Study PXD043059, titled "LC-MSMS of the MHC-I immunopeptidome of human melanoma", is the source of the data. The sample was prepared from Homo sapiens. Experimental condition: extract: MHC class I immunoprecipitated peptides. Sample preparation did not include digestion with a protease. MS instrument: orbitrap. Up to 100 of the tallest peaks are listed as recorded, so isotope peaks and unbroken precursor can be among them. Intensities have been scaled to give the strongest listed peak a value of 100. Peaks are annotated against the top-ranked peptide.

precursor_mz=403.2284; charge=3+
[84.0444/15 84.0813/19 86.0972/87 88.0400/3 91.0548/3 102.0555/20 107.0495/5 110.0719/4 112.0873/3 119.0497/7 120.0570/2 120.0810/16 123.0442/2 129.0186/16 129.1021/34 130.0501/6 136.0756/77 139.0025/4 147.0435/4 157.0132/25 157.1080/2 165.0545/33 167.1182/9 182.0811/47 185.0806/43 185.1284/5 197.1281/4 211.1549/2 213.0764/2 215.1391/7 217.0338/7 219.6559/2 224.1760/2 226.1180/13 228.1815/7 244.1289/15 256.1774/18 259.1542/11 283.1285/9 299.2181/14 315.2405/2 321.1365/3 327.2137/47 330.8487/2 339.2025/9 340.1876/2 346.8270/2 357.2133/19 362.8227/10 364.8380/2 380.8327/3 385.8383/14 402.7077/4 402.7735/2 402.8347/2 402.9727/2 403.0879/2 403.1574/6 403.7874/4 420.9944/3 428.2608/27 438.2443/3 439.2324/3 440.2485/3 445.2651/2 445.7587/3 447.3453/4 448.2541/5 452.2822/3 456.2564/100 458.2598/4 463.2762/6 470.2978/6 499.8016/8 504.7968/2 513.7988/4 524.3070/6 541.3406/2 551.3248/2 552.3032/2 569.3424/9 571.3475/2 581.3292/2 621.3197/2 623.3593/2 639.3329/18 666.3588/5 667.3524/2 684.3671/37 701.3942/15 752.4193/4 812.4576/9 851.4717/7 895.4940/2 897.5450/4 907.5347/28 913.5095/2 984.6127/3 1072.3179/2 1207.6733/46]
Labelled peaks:
y1 +Y 182.0811
y2 +T 283.1285
y4 +KI 524.3070
y5 +D 639.3329
y6 +L 752.4193
b2 +RV 256.1774
b3 +A 327.2137
b4 +E 456.2564
b5 +L 569.3424
b6 +D 684.3671
b7 +K 812.4576
b8++ +I 463.2762
b9++ +T 513.7988
y5-H2O 621.3197
b2-NH3++ 120.0810
b4-H2O 438.2443
b4-NH3 439.2324
b5-H2O 551.3248
b6-H2O 666.3588
b8-H2O 907.5347
b9-H2O++ 504.7968
a2 228.1815
a3 299.2181
a4 428.2608
prec 1207.6733
internal IT-H2O 197.1281
internal IT 215.1391
internal DK 244.1289
internal LDK 357.2133
internal DKIT 458.2598
internal LDKI 470.2978
Imm-E-H2O 84.0444
Imm-K-NH3 84.0813
Imm-L/I 86.0972
Imm-D 88.0400
Imm-E 102.0555
Imm-R-NH3 112.0873
Imm-Y 136.0756
Plausible peptides:
#1 RVAELDKITY: 99%
Modified residues: none; Error: +2.1 ppm; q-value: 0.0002; Protein: Structural maintenance of chromosomes protein 4 (SMC4, Q9NTJ3); Protein positions: 1106-1115; Measured neutral mass: 1206.663 Da